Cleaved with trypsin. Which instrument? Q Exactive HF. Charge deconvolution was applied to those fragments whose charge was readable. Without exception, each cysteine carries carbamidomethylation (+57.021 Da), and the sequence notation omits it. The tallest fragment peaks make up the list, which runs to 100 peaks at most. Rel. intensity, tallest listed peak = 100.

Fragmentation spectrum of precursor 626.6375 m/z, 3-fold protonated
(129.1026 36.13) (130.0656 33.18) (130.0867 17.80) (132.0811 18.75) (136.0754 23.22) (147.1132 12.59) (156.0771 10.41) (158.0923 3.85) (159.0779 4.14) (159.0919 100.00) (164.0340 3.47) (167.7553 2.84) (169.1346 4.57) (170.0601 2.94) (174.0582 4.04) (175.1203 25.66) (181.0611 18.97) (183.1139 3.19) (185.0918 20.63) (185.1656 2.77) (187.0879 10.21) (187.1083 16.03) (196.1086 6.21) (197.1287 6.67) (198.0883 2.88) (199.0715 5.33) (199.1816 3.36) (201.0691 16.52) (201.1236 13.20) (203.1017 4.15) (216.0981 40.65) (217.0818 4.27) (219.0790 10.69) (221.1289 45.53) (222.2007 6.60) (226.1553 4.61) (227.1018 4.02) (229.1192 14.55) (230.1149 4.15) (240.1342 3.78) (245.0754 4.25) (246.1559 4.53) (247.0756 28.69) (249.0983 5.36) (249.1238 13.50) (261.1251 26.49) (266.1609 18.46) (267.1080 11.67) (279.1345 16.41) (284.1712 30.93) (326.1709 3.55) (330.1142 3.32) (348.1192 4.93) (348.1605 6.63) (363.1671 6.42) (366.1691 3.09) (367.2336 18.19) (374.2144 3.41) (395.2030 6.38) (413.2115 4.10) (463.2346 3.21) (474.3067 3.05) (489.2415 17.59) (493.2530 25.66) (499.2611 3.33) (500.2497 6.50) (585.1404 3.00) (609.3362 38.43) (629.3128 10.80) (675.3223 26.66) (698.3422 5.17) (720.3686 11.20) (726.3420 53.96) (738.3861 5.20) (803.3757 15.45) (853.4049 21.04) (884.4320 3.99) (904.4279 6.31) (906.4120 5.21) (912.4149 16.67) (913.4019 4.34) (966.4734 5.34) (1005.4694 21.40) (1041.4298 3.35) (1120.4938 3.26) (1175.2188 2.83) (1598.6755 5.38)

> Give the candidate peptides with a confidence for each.
VERDPEWLDEPVEHK
Reliability: secure

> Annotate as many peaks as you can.
129.1026: y1-18, 130.0867: y1-17, 147.1132: y1, 159.0919: imm. W, 201.1236: a2, 229.1192: b2, 266.1609: y2-18, 284.1712: y2, 326.1709: int. EPV, 395.2030: y3-18, 413.2115: y3, 500.2497: b4, 609.3362: y5, 698.3422: a6, 720.3686: y6-18, 726.3420: b6, 738.3861: y6, 853.4049: y7, 884.4320: a7, 912.4149: b7, 966.4734: y8

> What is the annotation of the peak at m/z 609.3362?
m/z 609.3362 is labelled y5, which refers to the last 5 residues (PVEHK), charge 1+.

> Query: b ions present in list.
b2, b4, b6 and b7.